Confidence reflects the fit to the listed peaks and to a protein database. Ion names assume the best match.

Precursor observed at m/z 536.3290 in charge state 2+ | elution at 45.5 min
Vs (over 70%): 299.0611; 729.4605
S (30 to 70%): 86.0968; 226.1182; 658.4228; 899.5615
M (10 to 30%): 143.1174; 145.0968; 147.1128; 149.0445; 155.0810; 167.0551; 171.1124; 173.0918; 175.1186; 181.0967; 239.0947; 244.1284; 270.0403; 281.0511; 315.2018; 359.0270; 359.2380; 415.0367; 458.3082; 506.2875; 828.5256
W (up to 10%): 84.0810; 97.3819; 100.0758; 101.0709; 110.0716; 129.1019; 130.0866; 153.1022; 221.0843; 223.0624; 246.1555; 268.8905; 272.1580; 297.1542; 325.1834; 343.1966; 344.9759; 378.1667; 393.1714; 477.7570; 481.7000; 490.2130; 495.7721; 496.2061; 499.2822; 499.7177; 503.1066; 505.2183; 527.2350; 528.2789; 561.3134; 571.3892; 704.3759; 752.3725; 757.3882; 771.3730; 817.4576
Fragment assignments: y1 175.1186, y2 246.1555, y3 359.2380, y4 458.3082, y5 571.3892, y6 658.4228, y7 729.4605, y8 828.5256, y9 899.5615, b2 173.0918, b3 244.1284, b4 343.1966, b2-H2O 155.0810, b3-H2O 226.1182, b4-H2O 325.1834, a2 145.0968, a4 315.2018, AV-CO internal 143.1174, AV internal 171.1124, TAV internal 272.1580, imm L/I 86.0968
Sequences that fit: {"ATAVASLVLAR": 0.99}
PTMs: none
Elemental formula: C47H86N14O14
Calculated monoisotopic mass: 1070.6448 Da
Error: -1.3 ppm
Backbone bonds with an ion: 9 of 10
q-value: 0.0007
Observed mass: 1070.643 Da
Termini: one end was not made by the enzyme

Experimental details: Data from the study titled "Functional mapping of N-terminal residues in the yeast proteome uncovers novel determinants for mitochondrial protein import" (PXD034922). The biological material was derived from Saccharomyces cerevisiae. Peptides were produced with trypsin as the protease. Fragment spectra were generated by HCD and measured on Q Exactive.